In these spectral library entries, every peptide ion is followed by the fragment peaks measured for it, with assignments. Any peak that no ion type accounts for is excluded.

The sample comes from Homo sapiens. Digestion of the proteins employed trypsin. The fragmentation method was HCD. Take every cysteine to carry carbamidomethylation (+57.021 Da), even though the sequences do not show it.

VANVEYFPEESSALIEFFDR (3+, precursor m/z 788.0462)
102.056=135 (imm. E)
120.081=364 (imm. F)
136.076=202 (imm. Y)
171.113=178 (b2+)
175.119=527 (y1+)
186.124=118 (NV-CO internal)
199.108=109 (PE-CO internal)
214.119=91 (NV internal)
227.103=281 (PE internal)
243.134=107 (IE internal)
285.156=350 (b3+)
293.114=91 (EY internal)
343.162=101 (NVE internal)
356.145=425 (PEE internal)
356.231=136 (a4+)
384.224=131 (b4+)
437.214=206 (y3+)
443.176=118 (PEES internal)
513.269=125 (b5+)
584.283=600 (y4+)
659.308=122 (b6-NH3+)
676.330=182 (b6+)
695.311=127 (y5-H2O+)
713.326=1000 (y5+)
806.374=220 (b7-NH3+)
823.400=308 (b7+)
826.410=979 (y6+)
939.494=606 (y7+)
1010.533=275 (y8+)
1097.563=187 (y9+)
1184.601=221 (y10+)
1313.640=110 (y11+)
1539.735=101 (y13+)
Est. probability: 99%

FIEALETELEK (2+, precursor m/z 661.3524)
102.055=43 (imm. E)
120.081=736 (imm. F)
129.103=55 (y1-H2O+)
130.087=28 (y1-NH3+)
147.113=59 (y1+)
173.093=24 (EA-CO internal)
185.130=25 (AL internal)
201.088=39 (EA internal)
213.088=45 (ET-H2O internal)
215.140=45 (IE-CO internal)
231.098=48 (ET internal)
233.166=1000 (a2+)
243.135=122 (IE internal)
258.146=39 (y2-H2O+)
261.161=239 (b2+)
276.157=60 (y2+)
296.162=39 (IEA-H2O internal)
314.173=92 (IEA internal)
326.173=22 (LET-H2O internal)
342.132=49 (ETE-H2O internal)
344.183=51 (LET internal)
360.142=31 (ETE internal)
389.241=103 (y3+)
390.204=75 (b3+)
443.215=34 (EALE internal)
461.243=20 (b4+)
473.226=58 (LETE internal)
500.275=26 (y4-H2O+)
518.285=60 (y4+)
619.332=161 (y5+)
730.364=44 (y6-H2O+)
748.377=141 (y6+)
861.461=127 (y7+)
932.500=169 (y8+)
1043.530=73 (y9-H2O+)
1061.542=339 (y9+)
1174.618=15 (y10+)
Est. probability: 99%

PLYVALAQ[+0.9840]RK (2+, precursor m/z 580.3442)
129.102=235 (y1-H2O+)
130.086=111 (y1-NH3+)
136.076=271 (imm. Y)
147.113=184 (y1+)
157.133=150 (AL-CO internal)
183.149=1000 (a2+)
185.128=54 (AL internal)
211.144=770 (b2+)
235.144=37 (YV-CO internal)
263.139=38 (YV internal)
303.215=45 (y2+)
374.207=442 (b3+)
473.274=105 (b4+)
503.295=175 (y4+)
544.314=58 (b5+)
687.414=543 (y6+)
786.483=394 (y7+)
949.545=911 (y8+)
1062.630=119 (y9+)
Est. probability: 99%